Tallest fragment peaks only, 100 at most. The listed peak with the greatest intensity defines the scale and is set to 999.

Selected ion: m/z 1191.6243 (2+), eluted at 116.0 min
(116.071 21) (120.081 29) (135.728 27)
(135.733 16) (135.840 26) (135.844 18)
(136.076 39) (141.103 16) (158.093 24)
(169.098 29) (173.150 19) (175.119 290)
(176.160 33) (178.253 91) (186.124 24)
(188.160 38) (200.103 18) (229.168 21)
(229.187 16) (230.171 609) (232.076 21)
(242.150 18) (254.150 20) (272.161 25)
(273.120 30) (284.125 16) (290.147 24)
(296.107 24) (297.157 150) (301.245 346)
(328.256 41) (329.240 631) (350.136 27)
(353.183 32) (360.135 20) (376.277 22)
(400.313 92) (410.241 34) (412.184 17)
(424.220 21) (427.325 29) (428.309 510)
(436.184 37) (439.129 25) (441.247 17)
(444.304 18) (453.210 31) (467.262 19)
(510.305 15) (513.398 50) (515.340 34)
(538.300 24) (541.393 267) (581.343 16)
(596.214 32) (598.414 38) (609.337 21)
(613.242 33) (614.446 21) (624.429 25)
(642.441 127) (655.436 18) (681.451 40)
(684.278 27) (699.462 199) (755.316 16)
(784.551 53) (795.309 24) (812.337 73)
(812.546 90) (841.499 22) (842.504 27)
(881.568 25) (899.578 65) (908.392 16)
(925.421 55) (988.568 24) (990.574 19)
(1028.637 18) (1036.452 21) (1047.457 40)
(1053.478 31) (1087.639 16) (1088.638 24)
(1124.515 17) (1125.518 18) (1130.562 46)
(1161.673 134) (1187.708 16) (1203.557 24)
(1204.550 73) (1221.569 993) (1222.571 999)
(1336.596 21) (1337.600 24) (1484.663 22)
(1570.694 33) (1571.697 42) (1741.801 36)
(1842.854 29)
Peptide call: [+229.1629]-VVLTGISFDPAQLGAAC[+57.0215]YDR
Assignment confidence: almost certain, 99%
Alternatives: none found
Modifications: a TMT 6/10/11-plex tag on the N-terminus and carbamidomethylation on C17
Share of listed intensity explained: 87%
Backbone bonds with an ion: 19 of 19
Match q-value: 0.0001
Taxon: Desulfitobacterium hafniense
Precursor neutral mass: 2381.234 Da
Identified fragments:
| m/z | ion |
|---|---|
| 1222.571 | y11 isotope |
| 1221.569 | y11 |
| 329.240 | b1 |
| 230.171 | tag ion |
| 428.309 | b2 |
| 301.245 | a1 |
| 175.119 | y1 |
| 541.393 | b3 |
| 699.462 | b5 |
| 297.157 | int(PAQ) |
| 1161.673 | b9 |
| 642.441 | b4 |
| 400.313 | a2 |
| 812.546 | b6 |
| 1204.550 | y11-NH3 |
| 812.337 | y7 |
| 899.578 | b7 |
| 925.421 | y8 |
| 784.551 | a6 |
| 513.398 | a3 |
| 1571.697 | y14 isotope |
| 681.451 | b5-H2O |
| 136.076 | immonium Y |
| 436.184 | y3-NH3 |
| 410.241 | int(PAQL) |
| 613.242 | y4 |
| 1570.694 | y14 |
| 596.214 | y4-NH3 |
| 453.210 | y3 |
| 1053.478 | y9 |
| 273.120 | y2-NH3 |
| 120.081 | immonium F |
| 169.098 | int(PA) |
| 350.136 | int(SFD) |
| 684.278 | y5 |
| 272.161 | int(LTG) |
| 881.568 | b7-H2O |
| 439.129 | int(C[+57.0215]YD) |
| 624.429 | b4-H2O |
| 1337.600 | y12 isotope |
| 158.093 | y1-NH3 |
| 795.309 | y7-NH3 |
| 1203.557 | y11-H2O |
| 538.300 | int(PAQLGA) |
| 290.147 | y2 |
| 1036.452 | y9-NH3 |
| 614.446 | a4 |
| 232.076 | int(AC[+57.0215]) |
| 1336.596 | y12 |
| 254.150 | int(LTG-H2O) |
| 360.135 | int(GAAC[+57.0215]) |
| 467.262 | int(PAQLG) |
| 1125.518 | y10 isotope |
| 1028.637 | b8-H2O |
| 200.103 | int(AQ) |
| 242.150 | int(QL) |
| 412.184 | int(DPAQ) |
| 1124.515 | y10 |
| 908.392 | y8-NH3 |
| 141.103 | int(PA-CO) |
| 755.316 | y6 |
| 284.125 | int(DPA) |

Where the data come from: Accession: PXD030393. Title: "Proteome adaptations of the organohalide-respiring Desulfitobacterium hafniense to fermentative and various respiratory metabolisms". The biological source of the sample is Desulfitobacterium hafniense DCB-2. Recorded for this sample: strain: DCB-2; material: cells; extract: OFF-Gel peptide fraction; fraction: 01. The proteins had been digested by trypsin. Instrument: Orbitrap Fusion Lumos (fragmentation by HCD).